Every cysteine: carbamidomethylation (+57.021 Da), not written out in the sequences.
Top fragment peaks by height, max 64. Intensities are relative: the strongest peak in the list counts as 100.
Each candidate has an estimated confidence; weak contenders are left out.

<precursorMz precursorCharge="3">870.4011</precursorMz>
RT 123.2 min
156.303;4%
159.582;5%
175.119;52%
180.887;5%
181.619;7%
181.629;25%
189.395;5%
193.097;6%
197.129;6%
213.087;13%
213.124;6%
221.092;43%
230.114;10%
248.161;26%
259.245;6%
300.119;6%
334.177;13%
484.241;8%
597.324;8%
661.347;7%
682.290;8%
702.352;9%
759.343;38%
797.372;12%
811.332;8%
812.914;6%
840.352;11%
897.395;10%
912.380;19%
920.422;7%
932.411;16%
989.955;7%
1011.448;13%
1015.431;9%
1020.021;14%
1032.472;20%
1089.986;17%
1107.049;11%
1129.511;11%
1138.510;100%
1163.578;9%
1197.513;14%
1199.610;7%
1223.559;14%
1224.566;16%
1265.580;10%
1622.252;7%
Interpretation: YGLPDSLAILSEMGEVTEGMMDTK with a sodium ion in place of a proton (+21.982 Da) (unlocalised)
Assignment confidence: probable
Also possible: -
Ion assignments:
a2	193.097
internal-PD	213.087
b2	221.092
y2	248.161
internal-PDS	300.119
b3	334.177
internal-PDSLA	484.241
internal-PDSLAI	597.324
y6	682.290
y21+++	759.343
y7	811.332
y15++	840.352
y8	912.380
y17++	932.411
y9	1011.448
y19++	1032.472
y20++	1089.986
y21-H2O++	1129.511
y21++	1138.510
y11	1197.513
y23++	1223.559

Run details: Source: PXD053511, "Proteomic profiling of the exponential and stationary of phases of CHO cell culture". The biological material was derived from Cricetulus griseus. Protease used: trypsin. Instrument: Orbitrap Eclipse; fragmentation: HCD.